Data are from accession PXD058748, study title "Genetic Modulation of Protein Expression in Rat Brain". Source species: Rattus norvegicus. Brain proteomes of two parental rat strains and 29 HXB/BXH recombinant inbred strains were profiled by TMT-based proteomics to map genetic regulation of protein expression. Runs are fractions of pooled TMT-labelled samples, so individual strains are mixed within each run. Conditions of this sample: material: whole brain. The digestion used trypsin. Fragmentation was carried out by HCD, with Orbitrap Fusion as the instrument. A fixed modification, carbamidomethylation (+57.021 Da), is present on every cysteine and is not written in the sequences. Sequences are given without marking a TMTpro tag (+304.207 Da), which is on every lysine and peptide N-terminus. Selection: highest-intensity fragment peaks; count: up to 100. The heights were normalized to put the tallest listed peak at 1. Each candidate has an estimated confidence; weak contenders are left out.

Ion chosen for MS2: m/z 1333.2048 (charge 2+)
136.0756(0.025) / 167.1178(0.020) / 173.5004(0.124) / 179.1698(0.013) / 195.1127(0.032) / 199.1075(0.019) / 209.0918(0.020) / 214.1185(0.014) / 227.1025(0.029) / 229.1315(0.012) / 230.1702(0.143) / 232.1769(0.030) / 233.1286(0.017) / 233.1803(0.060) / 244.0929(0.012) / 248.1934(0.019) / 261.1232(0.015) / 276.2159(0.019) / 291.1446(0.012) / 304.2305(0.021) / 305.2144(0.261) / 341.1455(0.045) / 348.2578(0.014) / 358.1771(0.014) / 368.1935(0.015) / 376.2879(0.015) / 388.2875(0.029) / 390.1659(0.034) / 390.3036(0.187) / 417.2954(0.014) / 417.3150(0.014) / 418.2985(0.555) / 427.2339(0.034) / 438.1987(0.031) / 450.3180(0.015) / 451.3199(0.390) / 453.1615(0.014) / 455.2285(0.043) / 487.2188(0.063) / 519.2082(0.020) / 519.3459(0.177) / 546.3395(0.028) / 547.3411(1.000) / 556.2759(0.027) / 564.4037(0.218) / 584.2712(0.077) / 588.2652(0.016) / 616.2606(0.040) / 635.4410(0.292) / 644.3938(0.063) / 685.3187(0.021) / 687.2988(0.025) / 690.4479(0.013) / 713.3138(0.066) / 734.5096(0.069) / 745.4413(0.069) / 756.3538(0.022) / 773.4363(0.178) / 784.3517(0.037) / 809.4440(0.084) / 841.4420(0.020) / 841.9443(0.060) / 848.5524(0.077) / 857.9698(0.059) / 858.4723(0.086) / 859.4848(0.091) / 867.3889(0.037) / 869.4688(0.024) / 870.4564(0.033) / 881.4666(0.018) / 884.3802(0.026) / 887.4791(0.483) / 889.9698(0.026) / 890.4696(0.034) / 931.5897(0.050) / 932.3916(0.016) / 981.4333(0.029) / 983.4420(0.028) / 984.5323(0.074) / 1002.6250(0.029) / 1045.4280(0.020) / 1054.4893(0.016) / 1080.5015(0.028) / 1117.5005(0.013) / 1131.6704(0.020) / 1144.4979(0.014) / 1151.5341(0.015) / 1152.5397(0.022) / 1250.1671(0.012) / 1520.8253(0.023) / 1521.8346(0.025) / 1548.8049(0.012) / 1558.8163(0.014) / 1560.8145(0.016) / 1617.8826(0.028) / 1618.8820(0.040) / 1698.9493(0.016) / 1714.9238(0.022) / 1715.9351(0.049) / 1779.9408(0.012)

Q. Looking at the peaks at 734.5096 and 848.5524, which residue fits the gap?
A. Difference 114.0428, in line with asparagine (N) (residue mass 114.0429).

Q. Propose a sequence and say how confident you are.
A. {"LEPENPPPYEEAM[Oxidation]NVALK": 0.99}

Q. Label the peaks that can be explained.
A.
* 136.08 = imm. Y
* 167.12 = int. PP-CO
* 195.11 = int. PP
* 199.11 = int. EP-CO
* 209.09 = int. EP-H2O
* 214.12 = int. NV
* 227.10 = int. EP
* 233.13 = int. PY-CO
* 244.09 = int. EN
* 261.12 = int. PY
* 305.21 = whole tag
* 341.15 = int. PEN
* 358.18 = int. PPY
* 390.17 = int. PYE
* 390.30 = a1
* 418.30 = b1
* 438.20 = int. PENP
* 451.32 = y1
* 455.23 = int. PPPY
* 487.22 = int. PPYE
* 519.21 = int. PYEE
* 519.35 = a2
* 547.34 = b2
* 564.40 = y2
* 584.27 = int. PPPYE
* 616.26 = int. PPYEE
* 635.44 = y3
* 644.39 = b3
* 687.30 = int. PPYEEA
* 713.31 = int. PPPYEE
* 734.51 = y4
* 745.44 = a4
* 773.44 = b4
* 809.44 = y12-CH4SO^2+
* 841.44 = y12^2+
* 848.55 = y5
* 857.97 = y13-CH4SO^2+
* 858.47 = y13-CH4SO^2+ 13C
* 859.48 = a5
* 869.47 = b5-H2O
* 870.46 = b5-NH3
* 887.48 = b5
* 889.97 = y13^2+
* 890.47 = y13^2+ 13C
* 931.59 = y6-CH4SO
* 984.53 = b6
* 1002.63 = y7-CH4SO
* 1131.67 = y8-CH4SO
* 1520.83 = y11-CH4SO
* 1521.83 = y11-CH4SO 13C
* 1617.88 = y12-CH4SO
* 1618.88 = y12-CH4SO 13C
* 1714.92 = y13-CH4SO

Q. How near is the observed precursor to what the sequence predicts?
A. A theoretical m/z of 1333.2056 puts the error at -0.6 ppm.

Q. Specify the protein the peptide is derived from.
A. Reticulon-4 (Rtn4, Q9JK11), residues 629 to 646.

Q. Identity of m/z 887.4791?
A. m/z 887.4791 = b5; the first 5 residues (LEPEN), charge 1+.